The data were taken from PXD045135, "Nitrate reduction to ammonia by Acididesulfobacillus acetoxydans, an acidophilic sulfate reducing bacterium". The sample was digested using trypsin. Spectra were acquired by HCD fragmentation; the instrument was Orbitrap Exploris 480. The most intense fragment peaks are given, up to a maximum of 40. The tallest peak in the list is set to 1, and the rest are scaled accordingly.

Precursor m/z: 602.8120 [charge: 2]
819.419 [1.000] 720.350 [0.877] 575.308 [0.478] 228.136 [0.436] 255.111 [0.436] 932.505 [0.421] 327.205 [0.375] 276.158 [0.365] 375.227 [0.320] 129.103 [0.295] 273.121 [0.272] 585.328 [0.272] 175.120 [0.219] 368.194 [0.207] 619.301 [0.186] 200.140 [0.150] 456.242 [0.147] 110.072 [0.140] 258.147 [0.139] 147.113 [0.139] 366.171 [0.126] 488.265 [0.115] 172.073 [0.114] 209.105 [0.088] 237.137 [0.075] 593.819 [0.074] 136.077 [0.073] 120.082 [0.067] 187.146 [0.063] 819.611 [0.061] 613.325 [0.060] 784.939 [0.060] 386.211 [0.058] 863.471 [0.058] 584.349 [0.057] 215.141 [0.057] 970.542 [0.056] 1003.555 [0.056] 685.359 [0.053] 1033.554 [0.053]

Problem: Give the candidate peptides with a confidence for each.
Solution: NGTIVTMNAQR
Estimated probability: 99%

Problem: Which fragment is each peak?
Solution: 819.42: y7, 720.35: y6, 255.11: b3-18, 932.51: y8, 273.12: b3, 175.12: y1, 368.19: b4-18, 619.30: y5, 488.27: y4, 172.07: b2, 187.15: int. TI-28, 215.14: int. TI, 1033.55: y9

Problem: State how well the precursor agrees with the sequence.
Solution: That is an error of +5.3 ppm, since the calculated m/z is 602.8088.